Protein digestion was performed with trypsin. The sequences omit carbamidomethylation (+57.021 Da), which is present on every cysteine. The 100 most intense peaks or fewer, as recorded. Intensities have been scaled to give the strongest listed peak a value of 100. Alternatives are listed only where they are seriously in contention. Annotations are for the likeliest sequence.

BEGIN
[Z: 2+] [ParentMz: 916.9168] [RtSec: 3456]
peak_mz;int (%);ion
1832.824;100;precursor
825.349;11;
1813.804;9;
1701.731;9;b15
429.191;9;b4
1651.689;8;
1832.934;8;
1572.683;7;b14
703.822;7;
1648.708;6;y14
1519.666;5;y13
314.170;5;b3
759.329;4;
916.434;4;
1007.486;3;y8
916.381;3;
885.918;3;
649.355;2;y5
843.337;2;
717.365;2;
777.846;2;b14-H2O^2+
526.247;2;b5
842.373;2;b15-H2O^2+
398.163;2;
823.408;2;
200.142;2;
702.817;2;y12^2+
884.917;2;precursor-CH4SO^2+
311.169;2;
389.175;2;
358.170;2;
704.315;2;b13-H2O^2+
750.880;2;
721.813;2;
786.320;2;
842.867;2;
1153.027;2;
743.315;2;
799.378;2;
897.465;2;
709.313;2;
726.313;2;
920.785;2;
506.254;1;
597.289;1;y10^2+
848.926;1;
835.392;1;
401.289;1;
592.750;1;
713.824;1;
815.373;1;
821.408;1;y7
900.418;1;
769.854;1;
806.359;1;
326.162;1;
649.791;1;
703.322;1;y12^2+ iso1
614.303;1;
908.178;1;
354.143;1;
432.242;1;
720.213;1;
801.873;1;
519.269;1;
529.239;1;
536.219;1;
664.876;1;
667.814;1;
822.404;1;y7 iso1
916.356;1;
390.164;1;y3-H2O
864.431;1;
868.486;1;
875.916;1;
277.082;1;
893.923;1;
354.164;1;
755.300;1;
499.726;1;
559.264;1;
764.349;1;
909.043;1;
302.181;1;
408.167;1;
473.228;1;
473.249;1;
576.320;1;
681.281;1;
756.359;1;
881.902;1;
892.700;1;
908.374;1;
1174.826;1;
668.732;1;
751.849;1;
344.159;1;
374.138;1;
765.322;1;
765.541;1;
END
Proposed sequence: ALEDPNGEWGDKIM[+15.9949]EL
Confidence: 0.99
Elemental formula: C79H121N19O29S; Theoretical neutral mass: 1831.8298 Da; Mass error: -5.9 ppm; Backbone bonds with an ion: 10 of 15; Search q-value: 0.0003; Observed mass: 1831.819 Da; Cleavage: one end was not made by the enzyme; Order not fixed by the main ion series: A1-L2, G7-E8, G10-D11, K12-M14